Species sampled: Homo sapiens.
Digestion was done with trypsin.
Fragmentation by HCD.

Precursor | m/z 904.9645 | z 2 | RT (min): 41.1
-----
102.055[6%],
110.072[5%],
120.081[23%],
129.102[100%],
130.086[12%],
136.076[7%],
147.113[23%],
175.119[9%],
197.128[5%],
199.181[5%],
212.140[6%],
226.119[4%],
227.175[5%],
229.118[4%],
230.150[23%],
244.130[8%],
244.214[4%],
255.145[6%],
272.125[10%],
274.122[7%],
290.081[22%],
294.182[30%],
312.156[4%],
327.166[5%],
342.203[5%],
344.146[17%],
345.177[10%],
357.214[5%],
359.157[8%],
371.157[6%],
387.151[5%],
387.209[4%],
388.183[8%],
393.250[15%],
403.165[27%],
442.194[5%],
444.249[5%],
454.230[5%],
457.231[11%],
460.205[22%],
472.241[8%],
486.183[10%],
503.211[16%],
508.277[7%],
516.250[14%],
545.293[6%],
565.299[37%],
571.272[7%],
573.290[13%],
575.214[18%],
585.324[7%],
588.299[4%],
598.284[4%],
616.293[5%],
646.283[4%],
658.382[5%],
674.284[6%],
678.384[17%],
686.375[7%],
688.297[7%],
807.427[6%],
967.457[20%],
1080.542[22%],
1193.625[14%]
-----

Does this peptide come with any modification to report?
Yes, the peptide carries carbamylation on the N-terminus and carbamidomethylation on C8.

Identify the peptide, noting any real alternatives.
[+43.0058]-TKDDIIIC[+57.0215]EIGDVFK
Estimated probability: 99%

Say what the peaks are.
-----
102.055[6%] [E immonium],
110.072[5%] [unknown],
120.081[23%] [F immonium],
129.102[100%] [y1-H2O],
130.086[12%] [y1-NH3],
136.076[7%] [unknown],
147.113[23%] [y1],
175.119[9%] [unknown],
197.128[5%] [unknown],
199.181[5%] [unknown],
212.140[6%] [unknown],
226.119[4%] [unknown],
227.175[5%] [unknown],
229.118[4%] [unknown],
230.150[23%] [unknown],
244.130[8%] [unknown],
244.214[4%] [unknown],
255.145[6%] [b2-H2O],
272.125[10%] [internal GDV],
274.122[7%] [unknown],
290.081[22%] [unknown],
294.182[30%] [y2],
312.156[4%] [unknown],
327.166[5%] [unknown],
342.203[5%] [internal DII],
344.146[17%] [internal DDI],
345.177[10%] [unknown],
357.214[5%] [unknown],
359.157[8%] [internal KDD],
371.157[6%] [b3-NH3],
387.151[5%] [unknown],
387.209[4%] [internal IIC[+57.0215]],
388.183[8%] [b3],
393.250[15%] [y3],
403.165[27%] [internal IC[+57.0215]E],
442.194[5%] [unknown],
444.249[5%] [unknown],
454.230[5%] [unknown],
457.231[11%] [internal DDII],
460.205[22%] [unknown],
472.241[8%] [internal KDDI],
486.183[10%] [b4-NH3],
503.211[16%] [b4],
508.277[7%] [y4],
516.250[14%] [internal IIC[+57.0215]E],
545.293[6%] [unknown],
565.299[37%] [y5],
571.272[7%] [unknown],
573.290[13%] [unknown],
575.214[18%] [unknown],
585.324[7%] [unknown],
588.299[4%] [a5],
598.284[4%] [b5-H2O],
616.293[5%] [b5],
646.283[4%] [unknown],
658.382[5%] [unknown],
674.284[6%] [unknown],
678.384[17%] [y6],
686.375[7%] [unknown],
688.297[7%] [unknown],
807.427[6%] [y7],
967.457[20%] [y8],
1080.542[22%] [y9],
1193.625[14%] [y10]
-----

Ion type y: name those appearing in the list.
y1, y2, y3, y4, y5, y6, y7, y8, y9 and y10.